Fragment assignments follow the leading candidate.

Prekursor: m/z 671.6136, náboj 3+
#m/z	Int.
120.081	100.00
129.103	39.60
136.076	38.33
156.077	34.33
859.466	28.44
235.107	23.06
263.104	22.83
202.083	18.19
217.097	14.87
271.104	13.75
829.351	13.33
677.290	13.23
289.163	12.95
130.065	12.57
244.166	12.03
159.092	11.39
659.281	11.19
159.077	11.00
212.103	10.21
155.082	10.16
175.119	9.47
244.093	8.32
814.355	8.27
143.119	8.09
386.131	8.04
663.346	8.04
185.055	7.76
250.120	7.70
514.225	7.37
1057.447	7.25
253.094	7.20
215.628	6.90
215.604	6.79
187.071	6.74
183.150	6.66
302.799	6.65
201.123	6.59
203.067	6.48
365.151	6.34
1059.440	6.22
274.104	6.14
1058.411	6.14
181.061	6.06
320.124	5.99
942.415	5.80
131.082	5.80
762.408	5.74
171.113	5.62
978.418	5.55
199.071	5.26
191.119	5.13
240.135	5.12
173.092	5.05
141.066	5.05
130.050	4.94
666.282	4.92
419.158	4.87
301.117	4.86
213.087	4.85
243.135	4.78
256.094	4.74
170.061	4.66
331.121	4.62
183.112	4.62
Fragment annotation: F immonium (120.081), AS-CO internal (131.082), Y immonium (136.076), AS-H2O internal (141.066), AV-CO internal (143.119), y1 (156.077), AS internal (159.077), AV internal (171.113), DS-H2O internal (185.055), SN internal (202.083), DS internal (203.067), a2 (235.107), y2-H2O (253.094), b2 (263.104), y2 (271.104), y3 (386.131), y4 (514.225), y5-H2O (659.281), y5 (677.290), y6 (814.355), y8 (1058.411)
Assignment: FDSNYASAVEDHYKDDH
Est. probability: 0.99
Monoisotopic mass: 2011.8184 Da; Mass error: +0.3 ppm; Intensity explained: 50%; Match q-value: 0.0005; Cleavage: one end was not made by the enzyme

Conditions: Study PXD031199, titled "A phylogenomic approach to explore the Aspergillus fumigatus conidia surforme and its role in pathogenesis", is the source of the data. Conditions of this sample: material: conidial surface peptides (trypsin shaving); medium: potato dextrose agar. Protease: trypsin. Instrument = Q Exactive HF.